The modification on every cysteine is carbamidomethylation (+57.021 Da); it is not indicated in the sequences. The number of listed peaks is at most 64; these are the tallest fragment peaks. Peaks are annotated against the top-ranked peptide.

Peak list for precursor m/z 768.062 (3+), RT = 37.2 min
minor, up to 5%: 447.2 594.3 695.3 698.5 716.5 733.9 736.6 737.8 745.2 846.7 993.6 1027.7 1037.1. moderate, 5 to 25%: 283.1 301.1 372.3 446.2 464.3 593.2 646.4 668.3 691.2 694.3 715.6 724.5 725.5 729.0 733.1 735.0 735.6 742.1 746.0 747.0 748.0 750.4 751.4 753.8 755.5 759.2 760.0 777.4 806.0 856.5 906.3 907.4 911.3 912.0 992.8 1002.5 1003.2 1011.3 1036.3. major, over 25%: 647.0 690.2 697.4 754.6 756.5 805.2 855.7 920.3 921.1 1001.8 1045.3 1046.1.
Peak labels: {"283.1": "b3-H2O", "301.1": "b3", "372.3": "y3", "446.2": "b4-H2O", "447.2": "b4-H2O isotope", "464.3": "b4", "593.2": "b5", "594.3": "b5 isotope", "646.4": "y12++", "668.3": "y18+++", "690.2": "y13++", "694.3": "b6", "697.4": "y19+++", "735.0": "y20+++", "750.4": "b14-H2O++", "754.6": "y14++", "759.2": "b14++", "777.4": "b7-H2O", "805.2": "y15++", "855.7": "y16++", "906.3": "b8-H2O", "907.4": "b8-H2O isotope", "920.3": "y17++", "1001.8": "y18++", "1011.3": "b9", "1045.3": "y19++"}
Assignment: (+43.01)-GLSYETTESPRPVGQVADKPK
Probability: 0.85
PTMs: carbamylation on the N-terminus
Formula: C99H160N28O35
Calculated monoisotopic mass: 2301.1601 Da
Matched intensity: 61%
Cleavages seen: 11 of 20
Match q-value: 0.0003
Protein match: Reticulon-1 (Rtn1, Q8K0T0)
Order not shown by the fragments: P10-G14, Q15-D18, K19-K21

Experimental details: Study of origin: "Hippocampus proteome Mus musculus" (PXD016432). Sampled organism(s): Mus musculus. The peptides come from proteins digested with trypsin. Run on Orbitrap Fusion ETD, fragmented with CID. Low-resolution MS/MS; allow 0.5 m/z on fragment masses.